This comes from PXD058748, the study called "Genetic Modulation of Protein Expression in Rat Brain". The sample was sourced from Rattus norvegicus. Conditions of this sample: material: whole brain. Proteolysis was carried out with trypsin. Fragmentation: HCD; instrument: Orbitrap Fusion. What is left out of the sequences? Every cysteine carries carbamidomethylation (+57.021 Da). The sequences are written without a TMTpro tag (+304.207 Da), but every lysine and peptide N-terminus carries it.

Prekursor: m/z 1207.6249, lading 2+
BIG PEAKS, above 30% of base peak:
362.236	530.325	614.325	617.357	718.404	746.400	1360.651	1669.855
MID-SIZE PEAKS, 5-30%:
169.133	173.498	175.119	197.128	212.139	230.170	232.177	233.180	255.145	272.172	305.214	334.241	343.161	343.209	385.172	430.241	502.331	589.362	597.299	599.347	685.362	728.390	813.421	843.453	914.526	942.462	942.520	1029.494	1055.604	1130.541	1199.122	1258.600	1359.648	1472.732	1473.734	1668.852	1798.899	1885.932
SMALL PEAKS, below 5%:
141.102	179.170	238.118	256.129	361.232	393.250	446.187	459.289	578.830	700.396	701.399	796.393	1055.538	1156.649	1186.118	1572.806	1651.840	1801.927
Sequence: GPASEPVLTQTSEQAPSSAPR (confidence 0.99)
Modifications: only the fixed ones | Calculated monoisotopic mass: 2413.2410 Da | Precursor mass error: -2.4 ppm | Explained intensity: 83% | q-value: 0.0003 | Stretches of unproven order: P16-S17
Peak labels: y1 at 175.119 | y2 at 272.172 | y3 at 343.209 | y4 at 430.241 | y6 at 614.325 | y7 at 685.362 | y8 at 813.421 | y9 at 942.462 | y10 at 1029.494 | y11 at 1130.541 | y12 at 1258.600 | y13 at 1359.648 | y14 at 1472.732 | y16 at 1668.852 | b1 at 362.236 | b2 at 459.289 | b3 at 530.325 | b4 at 617.357 | b5 at 746.400 | b6 at 843.453 | b7 at 942.520 | b8 at 1055.604 | b9 at 1156.649 | y2-NH3 at 255.145 | y6-NH3 at 597.299 | y8-NH3 at 796.393 | y16-NH3 at 1651.840 | b4-H2O at 599.347 | b5-H2O at 728.390 | a1 at 334.241 | a3 at 502.331 | a4 at 589.362 | a5 at 718.404 | a7 at 914.526 | precursor-NH3^2 at 1199.122 | int PV-CO at 169.133 | int PV at 197.128 | int PAS-H2O at 238.118 | int PAS at 256.129 | int APSS at 343.161 | int PASE at 385.172 | int QTSE at 446.187 | cleaved tag at 305.214 | y13 13C at 1360.651 | y14 13C at 1473.734